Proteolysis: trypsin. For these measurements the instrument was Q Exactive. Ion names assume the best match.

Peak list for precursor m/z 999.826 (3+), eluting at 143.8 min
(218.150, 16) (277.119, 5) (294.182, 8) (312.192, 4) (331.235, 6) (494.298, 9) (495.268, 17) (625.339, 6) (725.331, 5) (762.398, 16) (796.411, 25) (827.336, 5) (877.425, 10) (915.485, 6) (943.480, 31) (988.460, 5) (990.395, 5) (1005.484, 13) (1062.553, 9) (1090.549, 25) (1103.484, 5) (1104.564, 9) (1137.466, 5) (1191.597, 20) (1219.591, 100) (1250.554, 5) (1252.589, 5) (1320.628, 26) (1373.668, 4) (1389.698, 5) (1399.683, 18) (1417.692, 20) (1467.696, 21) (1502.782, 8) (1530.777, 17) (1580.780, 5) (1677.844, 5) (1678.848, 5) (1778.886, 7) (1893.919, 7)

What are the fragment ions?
{"218.150": "y2 +AK", "331.235": "y3 +I", "494.298": "y4 +Y", "625.339": "y5 +M", "762.398": "y6 +H", "877.425": "y7 +D", "1005.484": "y8 +Q", "1320.628": "y11 +TDV", "1467.696": "y12 +F", "1580.780": "y13 +L", "495.268": "b4", "796.411": "b7 +PGF", "943.480": "b8 +F", "1090.549": "b9 +F", "1219.591": "b10 +E", "1417.692": "b12 +PT", "1530.777": "b13 +L", "1677.844": "b14 +F", "1778.886": "b15 +T", "1893.919": "b16 +D", "1252.589": "b21++", "988.460": "y8-NH3", "1399.683": "b12-H2O", "915.485": "a8", "1062.553": "a9", "1191.597": "a10", "1389.698": "a12", "1502.782": "a13", "277.119": "internal-FE", "294.182": "internal-PTL-H2O", "312.192": "internal-PTL", "725.331": "internal-PGFFFE", "1678.848": "b14 iso1"}

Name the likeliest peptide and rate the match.
(pyro)-QVQRPGFFFEPTLFTDVQDHMYIAK
ID confidence: 0.99

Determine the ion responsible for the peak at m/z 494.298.
At m/z 494.298: y4, corresponding to the last 4 residues (YIAK), charge 1+.

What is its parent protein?
formyltetrahydrofolate dehydrogenase (aldh1l1, A0A8C4HCS5), residues 817 to 841.

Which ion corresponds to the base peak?
Identity of m/z 1219.591: b10 - the first 10 residues (QVQRPGFFFE), charge 1+.